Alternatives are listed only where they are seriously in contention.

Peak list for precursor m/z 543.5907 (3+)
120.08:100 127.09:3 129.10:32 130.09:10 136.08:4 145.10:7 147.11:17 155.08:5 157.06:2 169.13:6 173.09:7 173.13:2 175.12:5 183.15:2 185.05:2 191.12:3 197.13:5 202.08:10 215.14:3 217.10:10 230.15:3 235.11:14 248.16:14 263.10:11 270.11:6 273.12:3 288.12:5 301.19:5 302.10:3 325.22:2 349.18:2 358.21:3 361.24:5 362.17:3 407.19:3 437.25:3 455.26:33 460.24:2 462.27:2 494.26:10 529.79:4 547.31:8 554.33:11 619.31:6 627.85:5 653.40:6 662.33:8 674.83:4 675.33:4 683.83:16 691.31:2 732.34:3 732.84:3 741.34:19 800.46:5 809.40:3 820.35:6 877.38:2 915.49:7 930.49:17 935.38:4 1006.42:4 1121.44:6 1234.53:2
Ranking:
1) FDEGRNTFDGELTK: 99%
Chemical formula: C70H105N19O26 | Mass error: +1.5 ppm | Cleavages seen: 9 of 13 | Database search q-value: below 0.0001 | Protein match: Protein disulfide-isomerase (P4HB, A0A671TNP4) | Protein positions: 207-220 | Taxon: Sparus aurata
Peak labels: 120.08 [immonium F], 129.10 [y1-H2O], 130.09 [y1-NH3], 147.11 [y1], 197.13 [int(LT-H2O)], 215.14 [int(LT)], 230.15 [y2-H2O], 235.11 [a2], 248.16 [y2], 263.10 [b2], 302.10 [int(DEG)], 361.24 [y3], 547.31 [y5], 619.31 [y11++], 662.33 [y6], 674.83 [y12-H2O++], 675.33 [y12-H2O++ isotope], 683.83 [y12++], 732.34 [y13-H2O++], 732.84 [y13-H2O++ isotope], 741.34 [y13++], 809.40 [y7], 820.35 [b7]

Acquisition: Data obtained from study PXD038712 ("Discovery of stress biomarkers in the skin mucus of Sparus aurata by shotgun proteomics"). Sampled organism(s): Sparus aurata. Recorded for this sample: material: skin mucus; treatment: hypoxia. Peptides were generated by digestion with trypsin. For these measurements the instrument was Q Exactive.